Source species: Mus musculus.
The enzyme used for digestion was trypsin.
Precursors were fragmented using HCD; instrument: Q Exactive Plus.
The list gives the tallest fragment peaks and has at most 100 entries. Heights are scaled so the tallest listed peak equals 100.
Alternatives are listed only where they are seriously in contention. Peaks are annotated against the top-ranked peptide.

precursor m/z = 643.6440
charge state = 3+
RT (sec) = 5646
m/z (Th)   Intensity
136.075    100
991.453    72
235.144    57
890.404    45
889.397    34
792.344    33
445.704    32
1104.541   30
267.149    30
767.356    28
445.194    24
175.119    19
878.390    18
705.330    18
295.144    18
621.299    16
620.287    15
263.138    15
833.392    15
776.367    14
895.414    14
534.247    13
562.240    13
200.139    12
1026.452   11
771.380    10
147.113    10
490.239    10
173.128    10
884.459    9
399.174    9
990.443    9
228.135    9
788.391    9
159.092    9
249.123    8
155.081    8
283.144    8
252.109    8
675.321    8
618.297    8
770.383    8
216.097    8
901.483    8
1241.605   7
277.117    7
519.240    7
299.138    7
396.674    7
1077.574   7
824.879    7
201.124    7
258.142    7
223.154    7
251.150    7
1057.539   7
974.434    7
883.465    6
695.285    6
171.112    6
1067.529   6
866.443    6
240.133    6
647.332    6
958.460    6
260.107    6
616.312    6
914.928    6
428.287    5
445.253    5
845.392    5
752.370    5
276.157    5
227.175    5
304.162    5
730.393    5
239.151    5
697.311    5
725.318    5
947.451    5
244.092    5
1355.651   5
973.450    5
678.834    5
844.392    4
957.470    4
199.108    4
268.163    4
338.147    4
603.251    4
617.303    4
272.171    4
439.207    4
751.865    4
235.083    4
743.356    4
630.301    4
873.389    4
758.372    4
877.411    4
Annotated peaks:
ion	m/z
y(1)	175.119
y(2)	304.162
y(3)	490.239
y(4)	618.297
y(5)	705.330
y(6)	776.367
y(7)	890.404
y(7)(2+)	445.704
y(8)	991.453
y(9)	1104.541
y(10)	1241.605
y(10)(2+)	621.299
y(11)	1355.651
y(12)(2+)	751.865
y(13)(2+)	833.392
y(14)(2+)	914.928
b(2)	263.138
b(14)(2+)	877.411
y(6)-H2O	758.372
y(7)-NH3	873.389
y(8)-H2O	973.450
y(8)-NH3	974.434
y(12)-NH3(2+)	743.356
y(13)-NH3(2+)	824.879
a(2)	235.144
int. TN	216.097
int. HI-CO	223.154
int. HI	251.150
int. NH	252.109
int. FNH	399.174
int. YFNH	562.240
Imm-Y	136.075
Imm-W	159.092
y(12)(2+)+i	752.370
Candidate peptides:
1. VYYFNHITNASQWER as its M+1 isotope - 90%
Theoretical neutral mass: 1926.9013 Da | Explained intensity: 49% | Measured neutral mass: 1927.910 Da (M+1 peak)